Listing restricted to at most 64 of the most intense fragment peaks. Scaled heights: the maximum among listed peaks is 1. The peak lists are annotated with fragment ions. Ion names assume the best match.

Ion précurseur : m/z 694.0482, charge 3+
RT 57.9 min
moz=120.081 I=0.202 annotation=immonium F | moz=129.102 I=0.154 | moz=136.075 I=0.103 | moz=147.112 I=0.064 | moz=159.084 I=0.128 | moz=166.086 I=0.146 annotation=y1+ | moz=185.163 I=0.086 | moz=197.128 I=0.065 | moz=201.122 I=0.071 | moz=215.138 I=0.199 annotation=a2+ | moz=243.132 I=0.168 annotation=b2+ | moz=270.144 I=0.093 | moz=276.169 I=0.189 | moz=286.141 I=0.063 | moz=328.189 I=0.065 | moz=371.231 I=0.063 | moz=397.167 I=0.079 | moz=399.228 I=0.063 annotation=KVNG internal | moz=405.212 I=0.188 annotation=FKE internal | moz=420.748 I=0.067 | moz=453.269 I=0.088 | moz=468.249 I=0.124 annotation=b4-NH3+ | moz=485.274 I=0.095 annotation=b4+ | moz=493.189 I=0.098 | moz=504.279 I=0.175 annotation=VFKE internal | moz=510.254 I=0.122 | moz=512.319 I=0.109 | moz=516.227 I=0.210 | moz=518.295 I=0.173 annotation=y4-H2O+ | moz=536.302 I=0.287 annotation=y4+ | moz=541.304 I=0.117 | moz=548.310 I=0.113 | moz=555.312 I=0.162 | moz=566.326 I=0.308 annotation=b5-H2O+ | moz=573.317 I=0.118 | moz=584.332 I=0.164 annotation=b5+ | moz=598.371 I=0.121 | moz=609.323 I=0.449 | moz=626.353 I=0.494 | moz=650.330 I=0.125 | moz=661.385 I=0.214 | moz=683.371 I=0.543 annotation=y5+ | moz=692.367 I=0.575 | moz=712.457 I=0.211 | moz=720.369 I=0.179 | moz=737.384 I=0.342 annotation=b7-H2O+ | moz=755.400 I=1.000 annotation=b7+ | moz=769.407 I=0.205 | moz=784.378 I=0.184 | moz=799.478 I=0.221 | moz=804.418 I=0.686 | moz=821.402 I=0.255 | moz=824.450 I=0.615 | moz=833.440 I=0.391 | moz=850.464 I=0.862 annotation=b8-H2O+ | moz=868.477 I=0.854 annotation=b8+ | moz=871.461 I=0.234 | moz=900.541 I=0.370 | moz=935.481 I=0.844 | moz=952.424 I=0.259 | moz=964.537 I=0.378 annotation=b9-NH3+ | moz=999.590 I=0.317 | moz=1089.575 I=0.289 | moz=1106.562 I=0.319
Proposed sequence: EINKVNGIIESTVFKELF
ID confidence: 90%
Formula: C96H154N22O29
Calculated mass: 2079.1252 Da
Precursor mass error: -1.2 ppm
Intensity explained: 39%
Bonds covered: 8 of 17
Protein match: phosphoglycerate dehydrogenase (A6XGS4)
Order taken from the database: E1-I2, N3-K4, N6-G7, I9-V13, K15-L17

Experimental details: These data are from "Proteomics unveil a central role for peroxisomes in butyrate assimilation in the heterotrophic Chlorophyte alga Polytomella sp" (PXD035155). The sample under study is from Polytomella sp. SAG 198.80. The protease used was trypsin. The instrument was Q Exactive HF.